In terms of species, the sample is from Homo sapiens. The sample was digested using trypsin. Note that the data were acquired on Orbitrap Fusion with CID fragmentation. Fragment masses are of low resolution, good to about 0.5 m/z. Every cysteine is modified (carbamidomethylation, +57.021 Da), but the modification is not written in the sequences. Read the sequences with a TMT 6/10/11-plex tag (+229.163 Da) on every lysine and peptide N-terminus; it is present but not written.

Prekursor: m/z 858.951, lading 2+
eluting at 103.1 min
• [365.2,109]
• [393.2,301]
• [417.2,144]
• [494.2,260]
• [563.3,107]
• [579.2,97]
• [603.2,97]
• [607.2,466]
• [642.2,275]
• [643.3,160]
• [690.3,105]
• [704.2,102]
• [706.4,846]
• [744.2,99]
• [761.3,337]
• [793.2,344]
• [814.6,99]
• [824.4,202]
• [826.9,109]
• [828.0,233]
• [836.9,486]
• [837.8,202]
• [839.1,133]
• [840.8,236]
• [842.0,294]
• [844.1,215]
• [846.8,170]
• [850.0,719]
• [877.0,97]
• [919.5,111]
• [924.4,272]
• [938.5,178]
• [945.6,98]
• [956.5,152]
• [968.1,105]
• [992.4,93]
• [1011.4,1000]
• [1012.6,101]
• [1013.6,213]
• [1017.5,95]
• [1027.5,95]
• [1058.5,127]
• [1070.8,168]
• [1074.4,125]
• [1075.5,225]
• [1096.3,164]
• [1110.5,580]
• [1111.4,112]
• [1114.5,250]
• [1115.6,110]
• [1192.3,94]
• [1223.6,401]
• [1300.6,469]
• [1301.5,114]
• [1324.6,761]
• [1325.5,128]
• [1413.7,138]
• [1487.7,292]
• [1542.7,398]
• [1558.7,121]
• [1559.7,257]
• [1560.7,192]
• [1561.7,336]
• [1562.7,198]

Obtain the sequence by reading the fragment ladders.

Precursor neutral mass is 1715.887 Da (m/z 858.951, charge state 2+).

y series from the C-terminal end, starting value H2O + H+ (19.018):
y ion 417.2: +398.2 = a gap, left open
y ion 603.2: +186.0 = a gap that may be W, or A + D, or E + G, or S + V (this step gives no order)
y ion 704.2: +101.0 = T
y ion 761.3: +57.1 = G
y ion 924.4: +163.1 = Y
y ion 1011.4: +87.0 = S
y ion 1110.5: +99.1 = V
y ion 1223.6: +113.1 = L/I
y ion 1324.6: +101.0 = T
Step from the final y ion to the whole peptide (MH+): 392.3 = Y with the terminal +229.16

We read the b series from the N-terminus, starting from a proton (1.007):
b1 393.2: +392.2 = Y with the terminal +229.16
b2 494.2: +101.0 = T
b3 607.2: +113.0 = L/I
b4 706.4: +99.2 = V
b5 793.2: +86.8 = S
b6 956.5: +163.3 = Y
b7 1013.6: +57.1 = G
b8 1114.5: +100.9 = T
b ion 1300.6: +186.1 = a gap that may be W, or A + D, or E + G, or S + V (this step gives no order)
b ion 1413.7: +113.1 = L/I
b ion 1542.7: +129.0 = E
Interval from the last b ion to the full peptide (MH+ less H2O): 156.2 = R

Together the steps give YTLVSYGT<gap 186.1>LER, with each open stretch written as its mass. L = Leu or Ile.

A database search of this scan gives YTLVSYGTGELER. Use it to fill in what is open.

186.1: GE, 186.064 by calculation
Total: 1715.893 Da calculated, 1715.887 Da from the precursor.

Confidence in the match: very strong, 99%
Peak assignments: 417.2 (y3), 603.2 (y5), 704.2 (y6), 761.3 (y7), 924.4 (y8), 1011.4 (y9), 1110.5 (y10), 1223.6 (y11), 1324.6 (y12), 393.2 (b1), 494.2 (b2), 607.2 (b3), 706.4 (b4), 793.2 (b5), 956.5 (b6), 1013.6 (b7), 1114.5 (b8), 1300.6 (b10), 1413.7 (b11), 1542.7 (b12), 938.5 (b6-H2O), 365.2 (a1), 579.2 (a3), 850.0 (p-H2O++), 1012.6 (y9 13C), 1111.4 (y10 13C), 1115.6 (b8 13C), 1301.5 (b10 13C), 1325.5 (y12 13C)